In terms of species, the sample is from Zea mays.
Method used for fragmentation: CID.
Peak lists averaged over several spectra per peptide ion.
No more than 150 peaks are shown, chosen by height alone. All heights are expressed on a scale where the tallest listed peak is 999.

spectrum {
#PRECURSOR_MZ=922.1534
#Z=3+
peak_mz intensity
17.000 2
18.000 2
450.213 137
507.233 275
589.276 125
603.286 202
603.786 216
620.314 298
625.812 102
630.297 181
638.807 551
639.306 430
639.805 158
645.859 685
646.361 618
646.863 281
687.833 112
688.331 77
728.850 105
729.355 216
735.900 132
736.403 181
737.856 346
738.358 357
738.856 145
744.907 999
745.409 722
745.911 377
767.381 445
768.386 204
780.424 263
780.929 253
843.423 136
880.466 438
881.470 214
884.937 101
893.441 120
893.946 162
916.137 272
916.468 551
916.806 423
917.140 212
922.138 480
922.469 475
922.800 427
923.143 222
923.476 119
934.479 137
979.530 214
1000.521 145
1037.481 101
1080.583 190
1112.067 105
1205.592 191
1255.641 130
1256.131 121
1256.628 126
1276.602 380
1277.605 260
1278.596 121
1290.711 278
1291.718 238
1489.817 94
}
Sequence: GVVTWWHNGPAAPTPLTVLFLGDTSK, probability 0.90
Modifications: none | Calculated mass: 2763.4384 Da | Explained intensity: 89%
Matched peaks: 450.213 y4; 507.233 y5; 620.314 y6; 767.381 y7; 880.466 y8; 979.530 y9; 1080.583 y10; 1290.711 y12; 645.859 y12^2+; 744.907 y14^2+; 780.424 y15^2+; 729.355 b6; 1037.481 b9; 603.286 b11^2+; 1276.602 b12; 638.807 b12^2+; 737.856 b14^2+; 893.441 b17^2+; 735.900 y14-H2O^2+; 736.403 y14-NH3^2+; 630.297 b12-NH3^2+; 728.850 b14-H2O^2+; 884.937 b17-NH3^2+; 916.137 precursor-H2O^3+; 916.468 precursor-NH3^3+; 922.138 precursor^3+; 603.786 b11^2+ isotope; 639.306 b12^2+ isotope; 639.805 b12^2+ 2nd isotope; 646.361 y12^2+ isotope; 646.863 y12^2+ 2nd isotope; 738.358 b14^2+ isotope; 738.856 b14^2+ 2nd isotope; 745.409 y14^2+ isotope; 745.911 y14^2+ 2nd isotope; 768.386 y7 isotope; 780.929 y15^2+ isotope; 881.470 y8 isotope; 893.946 b17^2+ isotope; 916.806 precursor-NH3^3+ isotope; 917.140 precursor-NH3^3+ 2nd isotope; 922.469 precursor^3+ isotope; 922.800 precursor^3+ 2nd isotope; 923.143 precursor^3+ 3rd isotope; 1277.605 b12 isotope; 1278.596 b12 2nd isotope; 1291.718 y12 isotope